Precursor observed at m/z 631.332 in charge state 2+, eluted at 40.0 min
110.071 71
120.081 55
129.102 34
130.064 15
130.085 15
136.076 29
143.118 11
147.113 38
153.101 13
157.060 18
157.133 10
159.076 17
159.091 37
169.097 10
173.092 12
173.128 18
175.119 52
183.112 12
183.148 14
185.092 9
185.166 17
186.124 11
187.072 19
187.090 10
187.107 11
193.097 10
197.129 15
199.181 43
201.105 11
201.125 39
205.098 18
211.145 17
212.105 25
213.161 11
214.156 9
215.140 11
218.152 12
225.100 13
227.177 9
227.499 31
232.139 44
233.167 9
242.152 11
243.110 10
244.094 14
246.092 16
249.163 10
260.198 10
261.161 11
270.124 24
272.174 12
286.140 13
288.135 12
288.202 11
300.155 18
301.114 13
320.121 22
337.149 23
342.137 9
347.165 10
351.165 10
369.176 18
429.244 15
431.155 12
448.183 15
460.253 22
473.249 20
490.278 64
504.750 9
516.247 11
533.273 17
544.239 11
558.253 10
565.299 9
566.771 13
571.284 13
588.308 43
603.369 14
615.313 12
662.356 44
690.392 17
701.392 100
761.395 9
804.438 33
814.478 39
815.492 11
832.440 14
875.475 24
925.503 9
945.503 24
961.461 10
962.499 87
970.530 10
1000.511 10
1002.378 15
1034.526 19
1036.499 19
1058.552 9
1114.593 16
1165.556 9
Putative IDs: {"FGDQILQIDGR": "99%"}
Formula: C55H88N16O18
Calculated monoisotopic mass: 1260.6463 Da
Explained intensity: 26%
Cleavages seen: 10 of 10
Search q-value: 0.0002
Protein: Syndecan binding protein 2 (SDCBP2, E1BPA9)
Organism: Bos taurus
Measured neutral mass: 1260.649 Da
Stretches of unproven order: none
Labelled peaks: 175.119 (y1); 232.139 (y2); 347.165 (y3); 460.253 (y4); 588.308 (y5); 701.392 (y6); 814.478 (y7); 1114.593 (y10); 205.098 (b2); 320.121 (b3); 448.183 (b4); 571.284 (y5-NH3); 286.140 (y5-NH3++); 925.503 (y8-NH3); 187.090 (b2-H2O); 431.155 (b4-NH3); 544.239 (b5-NH3); 301.114 (int(GDQ)); 120.081 (immonium F)

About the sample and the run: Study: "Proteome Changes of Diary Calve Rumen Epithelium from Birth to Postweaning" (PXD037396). The sample analysed here came from Bos taurus. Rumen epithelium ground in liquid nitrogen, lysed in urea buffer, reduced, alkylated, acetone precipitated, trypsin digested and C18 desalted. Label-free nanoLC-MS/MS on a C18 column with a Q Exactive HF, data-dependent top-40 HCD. Recorded for this sample: strain: Holstein; material: rumen epithelium. The proteins had been digested by trypsin. Fragmentation was carried out by HCD, with Q Exactive HF as the instrument.